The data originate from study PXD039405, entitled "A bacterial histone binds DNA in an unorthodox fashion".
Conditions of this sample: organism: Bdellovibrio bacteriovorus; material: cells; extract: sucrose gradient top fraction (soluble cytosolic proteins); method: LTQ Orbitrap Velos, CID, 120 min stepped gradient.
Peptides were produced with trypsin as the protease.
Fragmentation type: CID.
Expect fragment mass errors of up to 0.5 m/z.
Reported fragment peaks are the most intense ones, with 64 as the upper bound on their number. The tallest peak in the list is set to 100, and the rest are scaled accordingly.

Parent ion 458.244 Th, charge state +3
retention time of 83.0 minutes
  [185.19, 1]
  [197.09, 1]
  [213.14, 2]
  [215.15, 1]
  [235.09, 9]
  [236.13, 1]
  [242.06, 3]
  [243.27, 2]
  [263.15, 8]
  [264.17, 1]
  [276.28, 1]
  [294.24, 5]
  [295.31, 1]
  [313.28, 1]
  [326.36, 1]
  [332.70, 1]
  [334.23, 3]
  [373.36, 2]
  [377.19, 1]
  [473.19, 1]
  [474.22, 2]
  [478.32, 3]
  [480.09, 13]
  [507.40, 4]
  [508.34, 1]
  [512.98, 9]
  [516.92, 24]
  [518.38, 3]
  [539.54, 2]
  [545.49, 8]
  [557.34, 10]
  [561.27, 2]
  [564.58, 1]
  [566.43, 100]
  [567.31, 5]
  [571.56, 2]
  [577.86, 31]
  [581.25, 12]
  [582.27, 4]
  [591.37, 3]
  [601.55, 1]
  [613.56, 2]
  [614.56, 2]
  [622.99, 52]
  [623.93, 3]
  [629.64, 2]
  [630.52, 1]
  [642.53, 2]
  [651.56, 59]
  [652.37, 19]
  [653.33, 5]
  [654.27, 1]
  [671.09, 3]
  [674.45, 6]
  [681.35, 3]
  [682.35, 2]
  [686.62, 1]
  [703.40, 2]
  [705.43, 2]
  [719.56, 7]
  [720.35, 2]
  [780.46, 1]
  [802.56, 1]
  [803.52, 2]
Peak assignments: {"y4": 518.38, "y5 +Y": 681.35, "y8++ +DHV": 516.92, "y9++ +V": 566.43, "y10++ +I": 622.99, "y11++ +G": 651.56, "b3 +AGI": 242.06, "y9-H2O++": 557.34, "b7-H2O": 674.45, "y5 M+1": 682.35}
Peptide candidates: {"AGIVDHVYEIEK": "90%"}
Mods: none
Calculated mass: 1371.7034 Da
Bond coverage: 6 of 11
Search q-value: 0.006
Protein: ADP-heptose--LPS heptosyltransferase II (B9G79_11320, A0A1Z3N9H3)
Location: 49-60
Protein's organism: Bdellovibrio bacteriovorus